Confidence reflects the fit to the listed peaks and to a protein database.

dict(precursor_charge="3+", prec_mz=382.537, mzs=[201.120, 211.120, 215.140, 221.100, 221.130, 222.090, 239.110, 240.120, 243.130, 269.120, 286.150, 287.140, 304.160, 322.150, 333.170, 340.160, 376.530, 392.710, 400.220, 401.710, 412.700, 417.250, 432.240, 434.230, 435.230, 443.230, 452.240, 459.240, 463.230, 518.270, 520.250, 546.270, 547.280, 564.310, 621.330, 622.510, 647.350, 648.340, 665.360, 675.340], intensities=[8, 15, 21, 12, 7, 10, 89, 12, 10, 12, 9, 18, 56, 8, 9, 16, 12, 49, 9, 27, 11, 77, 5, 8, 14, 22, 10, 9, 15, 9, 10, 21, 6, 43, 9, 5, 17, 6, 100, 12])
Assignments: y5 665.360, y3 417.250, y2 304.160, y6-18^2 392.710, y4 564.310, y6^2 401.710, y7-18^2 443.230, a2 215.140, y2-17 287.140, y5-18 647.350, int. THT 340.160, b4-18 463.230, p-18^3 376.530, b2 243.130, y7^2 452.240, y3-17 400.220, y2-18 286.150, int. THT-18 322.150, y5-17 648.340, y4-17 547.280
Peptide call: EITHTFLER
Confidence: 0.99
Formula: C51H80N14O16
Share of listed intensity explained: 65%
Taxon: Rattus norvegicus
Specificity: one end was not made by the enzyme

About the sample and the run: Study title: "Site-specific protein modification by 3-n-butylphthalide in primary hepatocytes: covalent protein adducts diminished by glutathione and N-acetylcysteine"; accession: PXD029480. This sample is of Rattus norvegicus origin. Primary rat hepatocyte proteins digested and analysed by LC-MS/MS on a Q Exactive HF-X to identify 3-OH-NBP-modified Cys, Lys and Ser sites. Digestion protease: trypsin. Spectra from Q Exactive HF-X.